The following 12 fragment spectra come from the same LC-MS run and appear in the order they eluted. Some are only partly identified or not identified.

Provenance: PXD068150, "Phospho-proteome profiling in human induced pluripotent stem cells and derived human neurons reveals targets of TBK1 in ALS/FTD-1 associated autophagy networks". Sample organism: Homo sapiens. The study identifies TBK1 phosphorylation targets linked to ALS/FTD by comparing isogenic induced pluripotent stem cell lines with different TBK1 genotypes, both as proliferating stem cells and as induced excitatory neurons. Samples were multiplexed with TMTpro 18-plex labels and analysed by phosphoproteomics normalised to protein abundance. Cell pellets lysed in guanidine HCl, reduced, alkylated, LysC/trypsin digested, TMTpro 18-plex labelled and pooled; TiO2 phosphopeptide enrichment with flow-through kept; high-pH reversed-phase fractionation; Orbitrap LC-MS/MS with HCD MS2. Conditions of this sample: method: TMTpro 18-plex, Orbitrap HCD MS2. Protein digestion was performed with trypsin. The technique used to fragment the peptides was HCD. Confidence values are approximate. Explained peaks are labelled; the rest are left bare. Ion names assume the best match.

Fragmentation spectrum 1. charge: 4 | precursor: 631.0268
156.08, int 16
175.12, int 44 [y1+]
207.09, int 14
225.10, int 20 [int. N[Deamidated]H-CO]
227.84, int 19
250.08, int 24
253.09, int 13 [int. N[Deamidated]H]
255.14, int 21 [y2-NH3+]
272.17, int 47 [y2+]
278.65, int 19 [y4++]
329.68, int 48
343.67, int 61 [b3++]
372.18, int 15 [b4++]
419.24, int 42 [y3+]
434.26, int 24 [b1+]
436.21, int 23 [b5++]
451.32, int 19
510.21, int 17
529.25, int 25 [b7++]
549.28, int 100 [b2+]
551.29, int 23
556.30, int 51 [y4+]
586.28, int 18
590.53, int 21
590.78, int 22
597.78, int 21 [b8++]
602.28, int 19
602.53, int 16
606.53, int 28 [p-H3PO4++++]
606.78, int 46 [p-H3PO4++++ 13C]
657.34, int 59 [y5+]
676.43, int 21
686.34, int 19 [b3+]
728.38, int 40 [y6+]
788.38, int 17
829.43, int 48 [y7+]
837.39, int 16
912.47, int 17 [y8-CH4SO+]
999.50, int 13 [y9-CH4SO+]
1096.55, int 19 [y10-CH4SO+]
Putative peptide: [TMTpro]-EN[Deamidated]HGQADHS[Phospho]PSM[Oxidation]TATHFPR
Confidence in the match: highly likely, 90%

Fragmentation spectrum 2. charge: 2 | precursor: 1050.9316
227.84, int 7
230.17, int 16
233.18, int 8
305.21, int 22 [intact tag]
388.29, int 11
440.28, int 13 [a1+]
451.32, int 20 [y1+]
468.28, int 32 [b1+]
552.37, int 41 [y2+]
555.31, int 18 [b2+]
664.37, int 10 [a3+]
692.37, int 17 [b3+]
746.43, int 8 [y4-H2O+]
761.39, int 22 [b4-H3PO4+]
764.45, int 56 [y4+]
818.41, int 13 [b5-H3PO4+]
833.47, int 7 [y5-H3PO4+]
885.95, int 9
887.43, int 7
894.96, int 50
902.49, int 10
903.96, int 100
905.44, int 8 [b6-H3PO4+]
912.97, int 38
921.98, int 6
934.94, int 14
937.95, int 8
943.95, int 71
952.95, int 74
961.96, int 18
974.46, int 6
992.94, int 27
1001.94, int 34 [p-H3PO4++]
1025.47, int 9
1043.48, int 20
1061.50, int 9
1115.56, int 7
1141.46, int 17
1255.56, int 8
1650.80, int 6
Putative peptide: [TMTpro]-YSHS[Phospho]GSS[Phospho]S[Phospho]PDTK[TMTpro]
Confidence in the match: more likely than not, 70%
Other candidates: [TMTpro]-YSHSGS[Phospho]S[Phospho]S[Phospho]PDTK[TMTpro] [less likely, 25%]
The doubt is over which residue is modified.

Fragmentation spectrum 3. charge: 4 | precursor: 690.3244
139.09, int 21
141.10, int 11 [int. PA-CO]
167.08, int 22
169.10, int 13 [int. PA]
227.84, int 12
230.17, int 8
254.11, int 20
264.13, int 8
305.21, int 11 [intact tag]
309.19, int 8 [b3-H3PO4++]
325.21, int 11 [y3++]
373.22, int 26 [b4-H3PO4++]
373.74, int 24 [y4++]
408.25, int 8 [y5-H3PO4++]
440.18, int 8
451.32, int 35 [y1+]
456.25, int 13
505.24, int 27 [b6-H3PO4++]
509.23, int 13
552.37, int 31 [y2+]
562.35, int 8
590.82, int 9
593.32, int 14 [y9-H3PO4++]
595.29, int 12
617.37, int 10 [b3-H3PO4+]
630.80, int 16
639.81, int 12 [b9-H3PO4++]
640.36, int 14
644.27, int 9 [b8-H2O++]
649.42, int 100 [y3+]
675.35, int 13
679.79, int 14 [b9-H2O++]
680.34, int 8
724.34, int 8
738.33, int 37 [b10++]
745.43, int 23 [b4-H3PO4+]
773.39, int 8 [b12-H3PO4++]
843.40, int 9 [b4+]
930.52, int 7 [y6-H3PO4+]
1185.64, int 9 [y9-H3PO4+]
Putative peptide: [TMTpro]-RSS[Phospho]QPS[Phospho]PTAVPASDS[Phospho]PPTK[TMTpro]
Confidence in the match: about even, 50%
Other candidates: [TMTpro]-RS[Phospho]SQPS[Phospho]PTAVPASDS[Phospho]PPTK[TMTpro] [about even, 45%]
The doubt is over which residue is modified.

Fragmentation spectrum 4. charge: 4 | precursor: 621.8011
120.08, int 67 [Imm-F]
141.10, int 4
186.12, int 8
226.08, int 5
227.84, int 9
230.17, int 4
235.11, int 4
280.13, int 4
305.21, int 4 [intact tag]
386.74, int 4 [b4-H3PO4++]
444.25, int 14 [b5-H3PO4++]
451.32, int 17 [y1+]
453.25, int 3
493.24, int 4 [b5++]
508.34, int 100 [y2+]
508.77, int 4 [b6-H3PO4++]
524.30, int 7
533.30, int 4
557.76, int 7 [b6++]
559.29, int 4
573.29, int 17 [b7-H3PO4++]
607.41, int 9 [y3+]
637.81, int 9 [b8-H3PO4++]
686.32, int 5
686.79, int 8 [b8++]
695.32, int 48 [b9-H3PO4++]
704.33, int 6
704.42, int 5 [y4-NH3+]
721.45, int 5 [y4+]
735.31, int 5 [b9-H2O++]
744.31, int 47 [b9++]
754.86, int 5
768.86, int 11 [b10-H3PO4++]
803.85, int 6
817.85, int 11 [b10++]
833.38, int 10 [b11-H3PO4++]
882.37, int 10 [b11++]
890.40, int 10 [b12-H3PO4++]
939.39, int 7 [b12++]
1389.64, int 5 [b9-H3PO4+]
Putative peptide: [TMTpro]-RIES[Phospho]DEEEDFENVGK[TMTpro]
Confidence in the match: almost certain, 99%

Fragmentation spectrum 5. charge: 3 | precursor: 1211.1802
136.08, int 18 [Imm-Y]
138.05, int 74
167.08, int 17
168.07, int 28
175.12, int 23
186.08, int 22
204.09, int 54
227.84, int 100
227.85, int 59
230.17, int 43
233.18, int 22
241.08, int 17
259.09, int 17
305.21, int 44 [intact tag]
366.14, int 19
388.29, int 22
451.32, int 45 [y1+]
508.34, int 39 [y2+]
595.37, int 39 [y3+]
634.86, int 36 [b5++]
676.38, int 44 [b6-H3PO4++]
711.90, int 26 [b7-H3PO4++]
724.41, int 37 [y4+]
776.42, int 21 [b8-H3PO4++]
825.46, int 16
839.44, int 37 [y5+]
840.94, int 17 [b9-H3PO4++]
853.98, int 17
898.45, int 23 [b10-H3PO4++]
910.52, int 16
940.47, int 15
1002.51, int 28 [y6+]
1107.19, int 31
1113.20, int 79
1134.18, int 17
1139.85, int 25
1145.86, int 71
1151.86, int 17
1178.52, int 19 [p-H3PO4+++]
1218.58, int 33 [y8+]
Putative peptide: [TMTpro]-K[TMTpro]ETWDT[Phospho]AEEDS[Phospho]GT[Phospho]DSEYDESGK[TMTpro]
Confidence in the match: highly likely, 85%
Other candidates: [TMTpro]-K[TMTpro]ETWDT[Phospho]AEEDSGT[Phospho]DS[Phospho]EYDESGK[TMTpro] [less likely, 5%]; [TMTpro]-K[TMTpro]ETWDT[Phospho]AEEDS[Phospho]GTDS[Phospho]EYDESGK[TMTpro] [less likely, 5%]
The doubt is over which residue is modified.

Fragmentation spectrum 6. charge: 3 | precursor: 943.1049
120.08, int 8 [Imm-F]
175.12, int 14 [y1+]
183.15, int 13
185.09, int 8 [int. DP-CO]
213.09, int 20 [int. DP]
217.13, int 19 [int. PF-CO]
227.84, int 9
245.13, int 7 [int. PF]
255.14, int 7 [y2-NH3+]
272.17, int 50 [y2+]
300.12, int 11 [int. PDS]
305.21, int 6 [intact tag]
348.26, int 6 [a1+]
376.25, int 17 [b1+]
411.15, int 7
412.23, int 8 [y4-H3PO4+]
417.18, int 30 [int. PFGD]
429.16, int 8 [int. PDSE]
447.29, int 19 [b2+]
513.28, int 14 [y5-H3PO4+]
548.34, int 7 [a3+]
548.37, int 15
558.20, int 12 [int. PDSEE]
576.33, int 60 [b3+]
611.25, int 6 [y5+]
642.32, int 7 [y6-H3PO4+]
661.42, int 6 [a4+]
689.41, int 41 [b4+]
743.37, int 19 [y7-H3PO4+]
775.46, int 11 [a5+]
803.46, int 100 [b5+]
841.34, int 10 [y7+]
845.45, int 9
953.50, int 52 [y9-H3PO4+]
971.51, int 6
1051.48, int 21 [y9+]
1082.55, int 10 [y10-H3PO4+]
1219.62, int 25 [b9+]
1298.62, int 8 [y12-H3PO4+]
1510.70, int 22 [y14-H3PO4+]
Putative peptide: [TMTpro]-AAELNPFGDPDSEEPITETAS[Phospho]PR
Confidence in the match: almost certain, 98%

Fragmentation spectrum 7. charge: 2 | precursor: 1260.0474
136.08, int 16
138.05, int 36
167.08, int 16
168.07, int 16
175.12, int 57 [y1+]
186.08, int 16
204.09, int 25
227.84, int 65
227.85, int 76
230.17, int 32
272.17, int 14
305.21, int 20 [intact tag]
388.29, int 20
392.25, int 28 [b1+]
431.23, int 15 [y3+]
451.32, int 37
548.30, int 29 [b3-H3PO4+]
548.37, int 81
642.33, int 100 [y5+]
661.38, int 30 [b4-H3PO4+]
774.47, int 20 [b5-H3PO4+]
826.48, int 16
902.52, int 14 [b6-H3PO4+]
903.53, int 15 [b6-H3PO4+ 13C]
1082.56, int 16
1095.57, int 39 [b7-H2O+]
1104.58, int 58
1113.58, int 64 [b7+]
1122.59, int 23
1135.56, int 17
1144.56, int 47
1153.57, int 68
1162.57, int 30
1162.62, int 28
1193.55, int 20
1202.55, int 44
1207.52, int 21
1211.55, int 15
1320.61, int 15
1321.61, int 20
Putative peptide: [TMTpro]-SSS[Phospho]LIQLTS[Phospho]QNSS[Phospho]PNQQR
Confidence in the match: less likely, 30%
Other candidates: [TMTpro]-SSS[Phospho]LIQLTSQNS[Phospho]S[Phospho]PNQQR [less likely, 20%]; [TMTpro]-SS[Phospho]SLIQLTS[Phospho]QNSS[Phospho]PNQQR [less likely, 15%]; [TMTpro]-SS[Phospho]SLIQLTSQNS[Phospho]S[Phospho]PNQQR [less likely, 10%]
The doubt is over which residue is modified.

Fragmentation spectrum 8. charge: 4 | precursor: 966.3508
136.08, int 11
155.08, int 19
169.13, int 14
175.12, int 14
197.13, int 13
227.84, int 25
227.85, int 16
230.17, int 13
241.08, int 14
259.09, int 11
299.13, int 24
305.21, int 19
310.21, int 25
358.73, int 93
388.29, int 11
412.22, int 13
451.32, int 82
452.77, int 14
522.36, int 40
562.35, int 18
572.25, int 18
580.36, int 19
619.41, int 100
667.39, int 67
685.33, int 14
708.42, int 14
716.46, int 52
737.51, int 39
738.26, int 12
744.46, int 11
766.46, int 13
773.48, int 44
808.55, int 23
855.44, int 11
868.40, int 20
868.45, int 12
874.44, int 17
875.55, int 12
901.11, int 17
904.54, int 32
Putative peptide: no peptide assigned

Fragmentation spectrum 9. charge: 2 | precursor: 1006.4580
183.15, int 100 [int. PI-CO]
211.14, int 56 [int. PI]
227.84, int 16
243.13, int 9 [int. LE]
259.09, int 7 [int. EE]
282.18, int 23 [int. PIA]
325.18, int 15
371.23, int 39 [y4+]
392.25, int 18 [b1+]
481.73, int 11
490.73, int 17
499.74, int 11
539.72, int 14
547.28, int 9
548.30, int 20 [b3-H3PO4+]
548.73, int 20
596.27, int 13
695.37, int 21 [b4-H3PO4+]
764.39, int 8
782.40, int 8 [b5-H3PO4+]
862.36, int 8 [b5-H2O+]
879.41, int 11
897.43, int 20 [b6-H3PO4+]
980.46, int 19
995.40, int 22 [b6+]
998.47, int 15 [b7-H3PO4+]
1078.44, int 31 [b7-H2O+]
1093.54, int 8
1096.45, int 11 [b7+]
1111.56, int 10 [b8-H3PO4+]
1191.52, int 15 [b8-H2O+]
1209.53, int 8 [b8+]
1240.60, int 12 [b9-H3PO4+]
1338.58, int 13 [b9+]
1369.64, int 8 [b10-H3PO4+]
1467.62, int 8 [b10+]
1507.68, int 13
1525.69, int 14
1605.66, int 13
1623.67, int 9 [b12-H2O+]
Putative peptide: [TMTpro]-SSS[Phospho]FSDTLEESSPIAA
Confidence in the match: about even, 60%
Other candidates: [TMTpro]-SS[Phospho]SFSDTLEESSPIAA [less likely, 35%]
The doubt is over which residue is modified.

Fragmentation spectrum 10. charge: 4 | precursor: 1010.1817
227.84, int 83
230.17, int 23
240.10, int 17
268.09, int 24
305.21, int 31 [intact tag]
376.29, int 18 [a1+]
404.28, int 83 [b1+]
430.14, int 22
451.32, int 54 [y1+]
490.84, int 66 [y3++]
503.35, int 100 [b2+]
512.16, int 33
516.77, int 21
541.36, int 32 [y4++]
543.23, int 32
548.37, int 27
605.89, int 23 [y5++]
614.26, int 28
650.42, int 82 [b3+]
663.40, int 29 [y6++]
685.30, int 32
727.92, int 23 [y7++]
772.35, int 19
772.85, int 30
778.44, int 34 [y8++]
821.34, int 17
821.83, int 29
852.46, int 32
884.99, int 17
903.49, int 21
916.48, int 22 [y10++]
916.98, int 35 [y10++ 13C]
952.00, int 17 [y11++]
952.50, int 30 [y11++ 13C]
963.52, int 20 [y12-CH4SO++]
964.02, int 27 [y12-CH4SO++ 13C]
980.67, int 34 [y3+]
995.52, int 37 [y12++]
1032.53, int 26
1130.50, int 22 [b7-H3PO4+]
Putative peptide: [TMTpro]-VVFS[Phospho]S[Phospho]DES[Phospho]S[Phospho]EEDLSAEM[Oxidation]TEDETPK[TMTpro]K[TMTpro]
Confidence in the match: more likely than not, 65%
Other candidates: [TMTpro]-VVFS[Phospho]S[Phospho]DESS[Phospho]EEDLS[Phospho]AEM[Oxidation]TEDETPK[TMTpro]K[TMTpro] [less likely, 15%]; [TMTpro]-VVFS[Phospho]S[Phospho]DES[Phospho]SEEDLS[Phospho]AEM[Oxidation]TEDETPK[TMTpro]K[TMTpro] [less likely, 10%]
The doubt is over which residue is modified.

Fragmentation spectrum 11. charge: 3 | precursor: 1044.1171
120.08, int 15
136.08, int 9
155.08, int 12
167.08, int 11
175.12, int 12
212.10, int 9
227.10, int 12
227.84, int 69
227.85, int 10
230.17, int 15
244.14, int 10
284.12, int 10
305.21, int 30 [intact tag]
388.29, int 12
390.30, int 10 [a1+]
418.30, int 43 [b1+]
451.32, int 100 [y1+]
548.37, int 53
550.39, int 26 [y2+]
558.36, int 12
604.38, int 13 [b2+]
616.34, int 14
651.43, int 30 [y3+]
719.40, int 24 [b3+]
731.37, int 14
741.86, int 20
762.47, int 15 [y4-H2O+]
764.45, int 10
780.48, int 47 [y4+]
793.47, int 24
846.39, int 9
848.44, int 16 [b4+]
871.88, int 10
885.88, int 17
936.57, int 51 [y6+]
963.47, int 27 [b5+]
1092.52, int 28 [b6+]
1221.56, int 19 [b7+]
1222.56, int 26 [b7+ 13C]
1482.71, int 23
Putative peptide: [TMTpro]-IWDEDEES[Phospho]TDT[Phospho]S[Phospho]EIGVETVK[TMTpro]
Confidence in the match: less likely, 35%
Other candidates: [TMTpro]-IWDEDEES[Phospho]T[Phospho]DTS[Phospho]EIGVETVK[TMTpro] [less likely, 30%]; [TMTpro]-IWDEDEEST[Phospho]DT[Phospho]S[Phospho]EIGVETVK[TMTpro] [less likely, 20%]; [TMTpro]-IWDEDEES[Phospho]T[Phospho]DT[Phospho]SEIGVETVK[TMTpro] [less likely, 15%]
The doubt is over which residue is modified.

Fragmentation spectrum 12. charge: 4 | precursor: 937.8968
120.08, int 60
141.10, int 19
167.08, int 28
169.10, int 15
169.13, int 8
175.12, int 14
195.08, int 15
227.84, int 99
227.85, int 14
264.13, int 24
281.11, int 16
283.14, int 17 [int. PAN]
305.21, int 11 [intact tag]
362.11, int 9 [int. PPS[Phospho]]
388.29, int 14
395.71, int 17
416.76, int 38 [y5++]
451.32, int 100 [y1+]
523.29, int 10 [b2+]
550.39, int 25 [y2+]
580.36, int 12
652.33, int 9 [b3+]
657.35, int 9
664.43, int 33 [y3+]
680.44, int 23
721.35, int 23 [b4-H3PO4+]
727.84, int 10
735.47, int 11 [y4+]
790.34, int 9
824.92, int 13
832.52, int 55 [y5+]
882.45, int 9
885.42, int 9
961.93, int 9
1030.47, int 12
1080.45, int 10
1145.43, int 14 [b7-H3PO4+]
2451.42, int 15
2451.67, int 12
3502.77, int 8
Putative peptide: [TMTpro]-M[Oxidation]AES[Phospho]PC[Carbamidomethyl]S[Phospho]PSGQQPPS[Phospho]PPS[Phospho]PDELPANVK[TMTpro]
Confidence in the match: about even, 55%
Other candidates: [TMTpro]-M[Oxidation]AES[Phospho]PC[Carbamidomethyl]S[Phospho]PS[Phospho]GQQPPS[Phospho]PPSPDELPANVK[TMTpro] [less likely, 20%]; [TMTpro]-M[Oxidation]AES[Phospho]PC[Carbamidomethyl]S[Phospho]PS[Phospho]GQQPPSPPS[Phospho]PDELPANVK[TMTpro] [less likely, 15%]
The doubt is over which residue is modified.